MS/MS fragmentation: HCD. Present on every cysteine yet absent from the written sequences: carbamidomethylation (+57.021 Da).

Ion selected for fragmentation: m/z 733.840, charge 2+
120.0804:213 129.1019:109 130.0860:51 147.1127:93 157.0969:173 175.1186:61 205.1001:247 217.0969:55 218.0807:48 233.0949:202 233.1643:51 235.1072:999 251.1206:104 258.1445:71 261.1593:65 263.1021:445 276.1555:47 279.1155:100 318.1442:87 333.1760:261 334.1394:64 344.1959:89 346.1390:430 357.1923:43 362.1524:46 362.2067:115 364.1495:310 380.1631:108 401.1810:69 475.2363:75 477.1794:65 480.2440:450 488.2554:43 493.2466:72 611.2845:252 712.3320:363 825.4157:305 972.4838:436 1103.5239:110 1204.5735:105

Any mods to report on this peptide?
Yes, the peptide has deamidation on N1.

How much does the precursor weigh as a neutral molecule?
1465.665 Da = 2 × (m/z − 1.00728).

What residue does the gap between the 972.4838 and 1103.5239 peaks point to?
The step is 131.0401; methionine (M) has residue mass 131.0405 and matches it.

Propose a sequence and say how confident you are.
N(deam)FTMFLTMFGEK (99%)

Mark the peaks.
  147.1127 y1 +K
  276.1555 y2 +E
  333.1760 y3 +G
  480.2440 y4 +F
  611.2845 y5 +M
  712.3320 y6 +T
  825.4157 y7 +L
  972.4838 y8 +F
  1103.5239 y9 +M
  1204.5735 y10 +T
  263.1021 b2 +N(deam)F
  364.1495 b3 +T
  129.1019 y1-H2O
  130.0860 y1-NH3
  258.1445 y2-H2O
  346.1390 b3-H2O
  477.1794 b4-H2O
  235.1072 a2
  205.1001 internal TM-CO
  233.0949 internal TM
  233.1643 internal FL-CO
  251.1206 internal MF-CO
  261.1593 internal FL
  279.1155 internal MF
  334.1394 internal FGE
  344.1959 internal FLT-H2O
  362.1524 internal FTM-H2O
  362.2067 internal FLT
  380.1631 internal FTM
  493.2466 internal TMFL
  120.0804 imm F